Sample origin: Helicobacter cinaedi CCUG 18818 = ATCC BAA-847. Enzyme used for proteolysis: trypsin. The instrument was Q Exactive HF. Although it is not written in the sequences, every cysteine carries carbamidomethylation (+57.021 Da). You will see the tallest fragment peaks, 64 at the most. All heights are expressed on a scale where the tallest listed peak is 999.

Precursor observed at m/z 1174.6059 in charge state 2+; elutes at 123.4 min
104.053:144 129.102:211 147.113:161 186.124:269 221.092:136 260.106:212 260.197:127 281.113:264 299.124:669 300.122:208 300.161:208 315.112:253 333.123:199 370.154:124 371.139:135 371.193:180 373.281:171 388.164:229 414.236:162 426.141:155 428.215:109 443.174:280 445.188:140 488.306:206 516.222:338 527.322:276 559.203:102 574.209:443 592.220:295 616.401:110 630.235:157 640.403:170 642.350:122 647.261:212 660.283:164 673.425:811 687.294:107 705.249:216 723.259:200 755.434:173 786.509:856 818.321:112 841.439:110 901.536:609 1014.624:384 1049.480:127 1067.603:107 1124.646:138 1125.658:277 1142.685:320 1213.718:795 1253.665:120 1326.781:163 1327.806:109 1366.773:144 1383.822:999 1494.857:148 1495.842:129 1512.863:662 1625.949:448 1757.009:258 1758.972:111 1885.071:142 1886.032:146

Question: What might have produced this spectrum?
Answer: GGMSMGAMLEGLAQIDIGKDLLK
Chance of being right: 99%

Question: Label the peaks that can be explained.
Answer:
104.053: immonium M
129.102: y1-H2O
147.113: y1
186.124: internal-GK
260.106: internal-MGA
260.197: y2
315.112: b4-H2O
333.123: b4
371.193: internal-EGLA
373.281: y3
414.236: internal-DIGK
428.215: internal-AQID
488.306: y4
574.209: b7-H2O
592.220: b7
616.401: y5
673.425: y6
705.249: b8-H2O
723.259: b8
786.509: y7
901.536: y8
1014.624: y9
1125.658: y10-NH3
1142.685: y10
1213.718: y11
1383.822: y13
1494.857: y14-H2O
1495.842: y14-NH3
1512.863: y14
1625.949: y15